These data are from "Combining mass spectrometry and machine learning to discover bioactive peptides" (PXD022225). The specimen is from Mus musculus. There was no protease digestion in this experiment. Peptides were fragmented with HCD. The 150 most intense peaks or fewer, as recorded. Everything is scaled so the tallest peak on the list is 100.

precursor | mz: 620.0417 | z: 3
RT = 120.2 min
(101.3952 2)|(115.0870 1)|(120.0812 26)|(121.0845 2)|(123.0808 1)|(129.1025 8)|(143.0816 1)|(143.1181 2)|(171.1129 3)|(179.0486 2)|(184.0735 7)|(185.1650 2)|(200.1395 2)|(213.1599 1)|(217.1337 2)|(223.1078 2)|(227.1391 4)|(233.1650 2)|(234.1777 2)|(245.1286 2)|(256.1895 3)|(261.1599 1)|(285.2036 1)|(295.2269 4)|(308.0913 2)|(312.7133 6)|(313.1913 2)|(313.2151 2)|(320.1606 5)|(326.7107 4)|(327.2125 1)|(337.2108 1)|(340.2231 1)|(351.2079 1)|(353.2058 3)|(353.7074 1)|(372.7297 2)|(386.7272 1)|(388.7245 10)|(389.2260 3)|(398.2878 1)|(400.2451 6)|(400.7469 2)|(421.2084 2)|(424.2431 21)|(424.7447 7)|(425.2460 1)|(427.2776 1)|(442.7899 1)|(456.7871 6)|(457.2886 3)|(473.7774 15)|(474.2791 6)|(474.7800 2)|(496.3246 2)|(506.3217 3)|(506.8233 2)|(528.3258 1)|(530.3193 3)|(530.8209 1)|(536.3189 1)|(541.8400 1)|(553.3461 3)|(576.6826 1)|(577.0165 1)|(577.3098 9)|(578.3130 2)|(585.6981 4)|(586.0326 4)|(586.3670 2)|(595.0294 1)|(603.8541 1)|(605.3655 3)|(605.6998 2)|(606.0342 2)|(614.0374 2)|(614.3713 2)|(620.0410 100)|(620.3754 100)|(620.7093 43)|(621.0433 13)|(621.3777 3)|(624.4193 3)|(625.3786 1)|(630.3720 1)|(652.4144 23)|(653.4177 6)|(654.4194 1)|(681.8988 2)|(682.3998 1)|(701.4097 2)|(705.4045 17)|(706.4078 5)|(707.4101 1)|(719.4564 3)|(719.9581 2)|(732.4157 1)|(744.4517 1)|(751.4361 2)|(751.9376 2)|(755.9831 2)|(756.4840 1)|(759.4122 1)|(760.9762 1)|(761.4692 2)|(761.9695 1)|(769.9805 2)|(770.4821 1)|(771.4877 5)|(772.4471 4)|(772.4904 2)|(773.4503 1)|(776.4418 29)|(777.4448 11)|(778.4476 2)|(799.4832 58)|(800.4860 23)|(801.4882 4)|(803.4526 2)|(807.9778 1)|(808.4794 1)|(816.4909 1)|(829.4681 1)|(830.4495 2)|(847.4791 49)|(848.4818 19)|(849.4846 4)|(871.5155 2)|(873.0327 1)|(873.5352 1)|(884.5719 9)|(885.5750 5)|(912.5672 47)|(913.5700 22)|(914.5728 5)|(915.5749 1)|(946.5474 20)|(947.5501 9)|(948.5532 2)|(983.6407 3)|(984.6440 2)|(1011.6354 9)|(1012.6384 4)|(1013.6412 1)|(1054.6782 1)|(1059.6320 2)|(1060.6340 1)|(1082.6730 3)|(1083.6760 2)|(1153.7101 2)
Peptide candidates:
1. (+42.01)-ALLRGVFIVAAKRTPFG: secure, 99%
Modifications: acetylation on the N-terminus
Molecular formula: C88H144N24O20
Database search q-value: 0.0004
Species: Mus musculus
Observed mass: 1857.103 Da
Stretches of unproven order: F16-G17
Ion assignments: 115.0870 internal-AA-28 | 120.0812 imm(F) | 121.0845 imm(F) isotope | 143.0816 internal-AA | 143.1181 internal-VA-28 | 171.1129 internal-VA | 185.1650 internal-IV-28 | 200.1395 internal-AK | 213.1599 internal-IV | 217.1337 internal-PF-28 | 223.1078 y2 | 227.1391 b2 | 233.1650 internal-FI-28 | 245.1286 internal-PF | 261.1599 internal-FI | 285.2036 internal-KR | 320.1606 y3 | 326.7107 b6^2+ | 327.2125 internal-LRG | 340.2231 b3 | 353.2058 y6^2+ | 353.7074 y6^2+ isotope | 388.7245 y7^2+ | 389.2260 y7^2+ isotope | 400.2451 b7^2+ | 400.7469 b7^2+ isotope | 421.2084 y4 | 424.2431 y8^2+ | 424.7447 y8^2+ isotope | 425.2460 y8^2+ 2nd isotope | 427.2776 internal-AAKR | 456.7871 b8^2+ | 457.2886 internal-AKRT | 473.7774 y9^2+ | 474.2791 y9^2+ isotope | 474.7800 y9^2+ 2nd isotope | 496.3246 b4 | 506.3217 b9^2+ | 506.8233 b9^2+ isotope | 530.3193 y10^2+ | 530.8209 y10^2+ isotope | 536.3189 b5-17 | 541.8400 b10^2+ | 553.3461 b5 | 577.3098 y5 | 578.3130 y5 isotope | 603.8541 y11^2+ | 614.0374 parent-18^3+ | 614.3713 parent-18^3+ isotope | 620.0410 parent^3+ | 620.3754 parent^3+ isotope | 620.7093 parent^3+ 2nd isotope | 621.0433 parent^3+ 3rd isotope | 624.4193 a6 | 652.4144 b6 | 653.4177 b6 isotope | 654.4194 b6 2nd isotope | 681.8988 y13^2+ | 682.3998 y13^2+ isotope | 705.4045 y6 | 706.4078 y6 isotope | 707.4101 y6 2nd isotope | 719.4564 b13^2+ | 719.9581 b13^2+ isotope | 751.4361 y14-17^2+ | 751.9376 y14-17^2+ isotope | 759.4122 y7-17 | 760.9762 b14-18^2+ | 761.4692 b14-17^2+ | 761.9695 b14-17^2+ isotope | 769.9805 b14^2+ | 770.4821 b14^2+ isotope | 771.4877 a7 | 772.4904 a7 isotope | 776.4418 y7 | 777.4448 y7 isotope | 778.4476 y7 2nd isotope | 799.4832 b7 | 800.4860 b7 isotope | 801.4882 b7 2nd isotope | 807.9778 y15-17^2+ | 808.4794 y15-17^2+ isotope | 816.4909 y15^2+ | 829.4681 y8-18 | 830.4495 y8-17 | 847.4791 y8 | 848.4818 y8 isotope | 849.4846 y8 2nd isotope | 873.0327 y16^2+ | 873.5352 y16^2+ isotope | 884.5719 a8 | 885.5750 a8 isotope | 912.5672 b8 | 913.5700 b8 isotope | 914.5728 b8 2nd isotope | 915.5749 b8 3rd isotope | 946.5474 y9 | 947.5501 y9 isotope | 948.5532 y9 2nd isotope | 983.6407 a9 | 984.6440 a9 isotope | 1011.6354 b9 | 1012.6384 b9 isotope | 1013.6412 b9 2nd isotope | 1054.6782 a10 | 1059.6320 y10 | 1060.6340 y10 isotope | 1082.6730 b10 | 1083.6760 b10 isotope | 1153.7101 b11